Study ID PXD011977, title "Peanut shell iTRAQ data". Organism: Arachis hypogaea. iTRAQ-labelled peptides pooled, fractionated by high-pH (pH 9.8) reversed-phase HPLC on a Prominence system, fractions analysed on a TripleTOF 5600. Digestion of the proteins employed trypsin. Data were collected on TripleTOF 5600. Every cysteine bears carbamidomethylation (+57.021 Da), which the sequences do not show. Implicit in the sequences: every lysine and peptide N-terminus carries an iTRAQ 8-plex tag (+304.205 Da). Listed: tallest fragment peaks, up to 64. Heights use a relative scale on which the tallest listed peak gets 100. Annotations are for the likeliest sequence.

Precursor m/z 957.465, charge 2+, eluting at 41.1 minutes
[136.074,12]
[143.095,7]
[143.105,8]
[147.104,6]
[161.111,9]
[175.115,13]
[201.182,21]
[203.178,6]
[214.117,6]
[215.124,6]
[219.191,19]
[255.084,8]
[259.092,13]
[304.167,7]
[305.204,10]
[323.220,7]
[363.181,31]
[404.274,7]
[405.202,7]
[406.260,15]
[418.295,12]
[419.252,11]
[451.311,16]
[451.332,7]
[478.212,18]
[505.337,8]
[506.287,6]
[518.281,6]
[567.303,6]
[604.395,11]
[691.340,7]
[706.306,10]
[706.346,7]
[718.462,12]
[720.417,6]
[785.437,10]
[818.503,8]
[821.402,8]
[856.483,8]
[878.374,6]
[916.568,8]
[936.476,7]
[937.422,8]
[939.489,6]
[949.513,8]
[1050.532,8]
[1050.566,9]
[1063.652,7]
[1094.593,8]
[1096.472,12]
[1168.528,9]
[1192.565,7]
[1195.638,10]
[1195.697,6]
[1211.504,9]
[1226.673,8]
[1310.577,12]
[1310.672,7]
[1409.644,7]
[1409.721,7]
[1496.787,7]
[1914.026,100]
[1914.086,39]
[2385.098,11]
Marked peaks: [(175.115, "y1 +R"), (363.181, "y3 +GM"), (478.212, "y4 +D"), (706.306, "y6 +LD"), (878.374, "y8 +GD"), (1096.472, "y10 +FA"), (1211.504, "y11 +D"), (1310.577, "y12 +V"), (1409.644, "y13 +V"), (406.260, "b1 +T"), (505.337, "b2 +V"), (604.395, "b3 +V"), (818.503, "b5 +VD")]
Candidate peptides:
* TVVVDFAGDLDDGMR - 99%
Modifications: only the fixed ones | Formula: C75[13C]7H132N21[15N]O28S | Calculated mass: 1912.9507 Da | Share of listed intensity explained: 22% | Bond coverage: 10 of 14 | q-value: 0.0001 | Precursor neutral mass: 1912.915 Da | Order not shown by the fragments: F6-A7, G8-D9, L10-D11, G13-M14